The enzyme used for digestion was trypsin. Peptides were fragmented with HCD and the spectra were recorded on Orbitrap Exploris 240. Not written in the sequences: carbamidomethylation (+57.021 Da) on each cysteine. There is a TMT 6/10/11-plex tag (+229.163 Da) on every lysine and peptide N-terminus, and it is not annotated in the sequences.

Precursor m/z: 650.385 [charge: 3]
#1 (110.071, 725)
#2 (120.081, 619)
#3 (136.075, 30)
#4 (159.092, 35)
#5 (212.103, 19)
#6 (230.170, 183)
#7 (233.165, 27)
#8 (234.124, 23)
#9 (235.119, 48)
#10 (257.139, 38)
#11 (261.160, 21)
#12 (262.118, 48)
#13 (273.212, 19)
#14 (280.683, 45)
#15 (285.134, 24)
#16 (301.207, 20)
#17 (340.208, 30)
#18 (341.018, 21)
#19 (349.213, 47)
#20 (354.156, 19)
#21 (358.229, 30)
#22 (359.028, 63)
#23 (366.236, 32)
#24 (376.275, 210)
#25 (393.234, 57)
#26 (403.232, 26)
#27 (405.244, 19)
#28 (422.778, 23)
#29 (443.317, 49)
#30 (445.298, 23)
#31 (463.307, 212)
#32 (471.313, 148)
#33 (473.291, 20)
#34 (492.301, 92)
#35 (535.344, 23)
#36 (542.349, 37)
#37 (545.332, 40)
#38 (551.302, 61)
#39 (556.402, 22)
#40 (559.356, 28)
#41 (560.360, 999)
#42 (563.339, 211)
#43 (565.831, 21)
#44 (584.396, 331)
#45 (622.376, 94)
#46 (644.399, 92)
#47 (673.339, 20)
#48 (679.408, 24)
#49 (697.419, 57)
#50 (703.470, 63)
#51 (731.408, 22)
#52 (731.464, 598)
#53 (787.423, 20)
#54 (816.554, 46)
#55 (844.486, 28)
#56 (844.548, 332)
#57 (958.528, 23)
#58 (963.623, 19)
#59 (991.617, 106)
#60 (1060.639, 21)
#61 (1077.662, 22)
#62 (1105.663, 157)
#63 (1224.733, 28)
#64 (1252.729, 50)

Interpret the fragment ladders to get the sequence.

For precursor m/z 650.385 and charge 3+: neutral mass 1948.133 Da.

y ions: C-terminus first, starting mass water plus a proton (19.018):
y1 376.275: +357.257 = K(+229.16)
y2 463.307: +87.032 = S
y3 560.360: +97.053 = P
y4 697.419: +137.059 = H
y5 844.486: +147.067 = F
y6 958.528: +114.042 = N
Delta mass, final y ion to intact peptide (MH+): 990.61 = residues left unassigned

b series, N-terminal residue first, counted from a proton (1.007):
b1 301.207: +300.200 = A with the terminal +229.16
b2 358.229: +57.022 = G
b3 471.313: +113.084 = L/I
b4 584.396: +113.083 = L/I
b5 731.464: +147.068 = F
b6 844.548: +113.084 = L/I
b7 991.617: +147.069 = F
b8 1105.663: +114.046 = N
b9 1252.729: +147.066 = F

Peptide match AGLLFIFNFHPSK; calc. mass 1948.134 Da. The masses do not tell L from I, so that choice is not read from the ladders.

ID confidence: 0.99
Fragment matches: 560.360 = y3; 110.071 = immonium H; 120.081 = immonium F; 731.464 = b5; 844.548 = b6; 584.396 = b4; 463.307 = y2; 376.275 = y1; 230.170 = intact tag; 1105.663 = b8; 471.313 = b3; 991.617 = b7; 703.470 = a5; 697.419 = y4; 1252.729 = b9; 443.317 = a3; 262.118 = int(FN); 235.119 = int(HP); 349.213 = y4²⁺; 816.554 = a6; 280.683 = y3²⁺; 257.139 = int(FH-CO); 542.349 = y3-H2O; 358.229 = b2; 340.208 = y4-H2O²⁺; 1224.733 = a9; 844.486 = y5; 233.165 = int(LF-CO); 679.408 = y4-H2O; 285.134 = int(FH); 958.528 = y6; 234.124 = int(FN-CO); 445.298 = y2-H2O; 556.402 = a4; 1077.662 = a8; 731.408 = y10-NH3²⁺; 261.160 = int(LF); 301.207 = b1; 963.623 = a7; 273.212 = a1